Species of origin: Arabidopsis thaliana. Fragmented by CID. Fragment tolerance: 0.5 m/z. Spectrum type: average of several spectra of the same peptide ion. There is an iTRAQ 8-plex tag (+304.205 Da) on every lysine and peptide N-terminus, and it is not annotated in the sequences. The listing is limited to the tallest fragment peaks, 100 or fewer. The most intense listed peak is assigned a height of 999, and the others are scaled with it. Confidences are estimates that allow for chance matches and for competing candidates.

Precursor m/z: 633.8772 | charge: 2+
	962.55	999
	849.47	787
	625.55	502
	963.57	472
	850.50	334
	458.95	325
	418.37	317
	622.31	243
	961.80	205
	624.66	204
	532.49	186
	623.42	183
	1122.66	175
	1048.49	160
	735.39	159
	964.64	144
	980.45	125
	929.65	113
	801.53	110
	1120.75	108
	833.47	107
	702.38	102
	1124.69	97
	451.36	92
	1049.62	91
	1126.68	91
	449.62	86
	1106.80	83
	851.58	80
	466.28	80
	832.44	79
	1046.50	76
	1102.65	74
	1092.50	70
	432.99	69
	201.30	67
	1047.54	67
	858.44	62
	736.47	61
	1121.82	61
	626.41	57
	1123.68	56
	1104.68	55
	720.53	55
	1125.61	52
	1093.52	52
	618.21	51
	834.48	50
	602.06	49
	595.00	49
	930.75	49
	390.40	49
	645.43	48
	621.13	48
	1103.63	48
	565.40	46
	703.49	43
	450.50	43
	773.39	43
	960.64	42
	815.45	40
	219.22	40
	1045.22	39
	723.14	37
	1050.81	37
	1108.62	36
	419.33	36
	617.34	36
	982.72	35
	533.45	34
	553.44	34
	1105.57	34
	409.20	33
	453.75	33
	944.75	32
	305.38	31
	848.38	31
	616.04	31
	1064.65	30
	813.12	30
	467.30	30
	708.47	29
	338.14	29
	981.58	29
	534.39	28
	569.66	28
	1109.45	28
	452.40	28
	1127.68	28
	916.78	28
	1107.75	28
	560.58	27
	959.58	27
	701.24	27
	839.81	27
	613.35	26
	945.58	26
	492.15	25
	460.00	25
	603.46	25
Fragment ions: 338.14 y2+ +YR; 409.20 y3+ +A; 466.28 y4+ +G; 565.40 y5+ +V; 622.31 y6+ +G; 735.39 y7+ +L; 849.47 y8+ +N; 418.37 b1+ +L; 532.49 b2+ +N; 645.43 b3+ +L; 702.38 b4+ +G; 801.53 b5+ +V; 929.65 b7+ +GA; 832.44 y8-NH3+; 390.40 a1+; 419.33 b1+ M+1; 467.30 y4+ M+1; 533.45 b2+ M+1; 703.49 b4+ M+1; 736.47 y7+ M+1; 850.50 y8+ M+1; 930.75 b7+ M+1
Peptide candidates:
#1 LNLGVGAYR: 65%
#2 INLGVGAYR: 30%
I/L variants: identical fragment masses.